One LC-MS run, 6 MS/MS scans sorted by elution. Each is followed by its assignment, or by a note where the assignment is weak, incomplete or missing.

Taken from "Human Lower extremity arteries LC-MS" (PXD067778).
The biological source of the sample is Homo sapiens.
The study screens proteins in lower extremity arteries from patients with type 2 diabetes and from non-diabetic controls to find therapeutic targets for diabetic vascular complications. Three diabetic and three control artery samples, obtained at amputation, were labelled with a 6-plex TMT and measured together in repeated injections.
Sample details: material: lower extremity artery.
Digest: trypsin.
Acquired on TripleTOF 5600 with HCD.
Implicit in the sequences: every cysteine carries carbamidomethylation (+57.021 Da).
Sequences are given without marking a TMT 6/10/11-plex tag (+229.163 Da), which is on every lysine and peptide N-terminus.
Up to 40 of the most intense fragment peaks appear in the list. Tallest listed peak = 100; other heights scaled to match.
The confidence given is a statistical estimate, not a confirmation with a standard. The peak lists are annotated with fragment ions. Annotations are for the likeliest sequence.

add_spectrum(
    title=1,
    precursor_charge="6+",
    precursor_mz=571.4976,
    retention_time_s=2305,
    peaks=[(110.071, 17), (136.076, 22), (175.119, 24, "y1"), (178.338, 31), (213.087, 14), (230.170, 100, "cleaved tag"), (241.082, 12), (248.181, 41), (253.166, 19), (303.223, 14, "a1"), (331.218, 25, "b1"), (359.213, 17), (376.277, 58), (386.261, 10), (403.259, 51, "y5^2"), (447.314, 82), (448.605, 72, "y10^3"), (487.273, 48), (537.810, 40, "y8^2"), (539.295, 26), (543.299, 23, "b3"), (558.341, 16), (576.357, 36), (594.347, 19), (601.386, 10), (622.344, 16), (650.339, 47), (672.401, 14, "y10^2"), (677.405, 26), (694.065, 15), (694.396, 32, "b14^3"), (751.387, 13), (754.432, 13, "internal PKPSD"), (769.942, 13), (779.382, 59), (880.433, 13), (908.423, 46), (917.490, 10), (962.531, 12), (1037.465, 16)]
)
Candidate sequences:
1. TPDGN(+0.98)KSPAPKPSDLRPGDVSSKR 0.30
2. TPDGNKSPAPKPSDLRPGDVSSKR isolated at M+1 0.10
3. something unlisted 0.60

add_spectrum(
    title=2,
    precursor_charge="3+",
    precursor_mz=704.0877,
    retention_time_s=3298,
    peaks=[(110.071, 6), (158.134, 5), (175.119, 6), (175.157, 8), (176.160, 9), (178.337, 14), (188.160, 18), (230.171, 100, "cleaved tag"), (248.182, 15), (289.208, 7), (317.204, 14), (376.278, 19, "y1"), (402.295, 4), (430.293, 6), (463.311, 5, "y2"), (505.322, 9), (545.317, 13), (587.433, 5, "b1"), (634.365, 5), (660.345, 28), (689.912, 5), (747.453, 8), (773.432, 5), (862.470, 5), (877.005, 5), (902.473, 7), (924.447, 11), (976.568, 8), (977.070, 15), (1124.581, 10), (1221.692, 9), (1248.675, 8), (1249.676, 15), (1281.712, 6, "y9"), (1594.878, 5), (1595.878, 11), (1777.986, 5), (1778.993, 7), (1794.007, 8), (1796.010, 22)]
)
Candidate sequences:
1. KLEAQVQELQSK, carrying a sodium ion in place of a proton (+21.982 Da) at an undetermined site 0.40
2. something unlisted 0.60

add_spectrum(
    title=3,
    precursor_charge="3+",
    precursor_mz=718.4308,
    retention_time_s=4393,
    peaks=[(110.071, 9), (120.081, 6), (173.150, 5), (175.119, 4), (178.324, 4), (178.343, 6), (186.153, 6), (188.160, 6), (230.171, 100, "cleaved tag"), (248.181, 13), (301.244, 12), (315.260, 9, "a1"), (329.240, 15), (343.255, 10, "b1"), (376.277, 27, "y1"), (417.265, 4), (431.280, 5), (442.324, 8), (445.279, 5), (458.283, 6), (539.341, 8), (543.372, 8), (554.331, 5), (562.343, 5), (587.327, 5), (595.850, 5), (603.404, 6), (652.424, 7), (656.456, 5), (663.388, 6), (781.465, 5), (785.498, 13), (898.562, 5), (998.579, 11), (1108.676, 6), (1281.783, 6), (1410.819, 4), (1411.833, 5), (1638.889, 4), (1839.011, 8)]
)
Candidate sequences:
1. LATALQKLEEAEK, carrying a sodium ion in place of a proton (+21.982 Da) at an undetermined site 0.30
2. IADAIENKTTVYK 0.10
3. something unlisted 0.60

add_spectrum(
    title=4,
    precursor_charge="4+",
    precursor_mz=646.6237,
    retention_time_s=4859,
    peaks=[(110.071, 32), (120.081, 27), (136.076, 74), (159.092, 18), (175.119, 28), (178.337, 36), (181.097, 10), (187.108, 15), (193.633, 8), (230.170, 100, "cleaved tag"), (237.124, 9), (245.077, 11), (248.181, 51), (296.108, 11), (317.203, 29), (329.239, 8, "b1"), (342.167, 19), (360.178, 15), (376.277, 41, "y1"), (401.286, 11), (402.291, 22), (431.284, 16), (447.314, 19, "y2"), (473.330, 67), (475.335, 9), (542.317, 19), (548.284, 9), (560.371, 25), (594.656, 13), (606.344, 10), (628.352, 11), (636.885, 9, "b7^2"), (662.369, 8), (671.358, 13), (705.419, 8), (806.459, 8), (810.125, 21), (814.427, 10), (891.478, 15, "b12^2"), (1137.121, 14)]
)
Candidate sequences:
1. VKNLTEEMAGLDEIIAK + a sodium ion in place of a proton (+21.982 Da) (site open) 0.40
2. something unlisted 0.60

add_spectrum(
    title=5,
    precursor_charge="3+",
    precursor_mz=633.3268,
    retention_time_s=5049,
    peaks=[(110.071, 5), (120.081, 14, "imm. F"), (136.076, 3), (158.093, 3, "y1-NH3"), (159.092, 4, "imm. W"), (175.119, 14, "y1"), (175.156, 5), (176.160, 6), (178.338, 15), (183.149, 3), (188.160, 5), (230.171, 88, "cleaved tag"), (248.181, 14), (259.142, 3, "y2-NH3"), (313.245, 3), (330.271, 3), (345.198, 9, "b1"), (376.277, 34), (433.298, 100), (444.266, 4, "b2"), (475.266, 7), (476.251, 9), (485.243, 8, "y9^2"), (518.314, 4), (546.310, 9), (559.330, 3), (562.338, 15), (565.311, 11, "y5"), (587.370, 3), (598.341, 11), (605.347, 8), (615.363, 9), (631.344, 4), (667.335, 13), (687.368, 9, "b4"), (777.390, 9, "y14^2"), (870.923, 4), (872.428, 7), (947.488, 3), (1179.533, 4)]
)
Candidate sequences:
1. DVWGIEGPIDAAFTR and a sodium ion in place of a proton (+21.982 Da), position not fixed by the fragments 0.40
2. something unlisted 0.60

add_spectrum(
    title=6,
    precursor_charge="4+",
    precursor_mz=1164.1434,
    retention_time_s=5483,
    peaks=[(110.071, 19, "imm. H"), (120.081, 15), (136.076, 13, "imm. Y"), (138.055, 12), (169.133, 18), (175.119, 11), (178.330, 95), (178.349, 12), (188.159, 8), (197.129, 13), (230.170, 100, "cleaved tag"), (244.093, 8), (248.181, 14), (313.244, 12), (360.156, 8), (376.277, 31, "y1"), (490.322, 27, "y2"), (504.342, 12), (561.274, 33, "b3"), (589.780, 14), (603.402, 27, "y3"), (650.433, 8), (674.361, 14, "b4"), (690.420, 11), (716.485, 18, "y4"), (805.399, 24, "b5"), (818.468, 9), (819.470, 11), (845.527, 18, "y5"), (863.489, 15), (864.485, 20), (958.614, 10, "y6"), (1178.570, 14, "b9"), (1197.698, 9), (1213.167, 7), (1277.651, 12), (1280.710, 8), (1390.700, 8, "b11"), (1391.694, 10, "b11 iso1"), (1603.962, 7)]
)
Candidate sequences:
1. ESDIMTTNGVIHVVDKLLYPADTPVGNDQLLEILNK isolated at M+1 0.55
2. ESDIMTTNGVIHVVDKLLYPADTPVGN(+0.98)DQLLEILNK 0.15
3. ESDIMTTN(+0.98)GVIHVVDKLLYPADTPVGNDQLLEILNK 0.15
4. something unlisted 0.15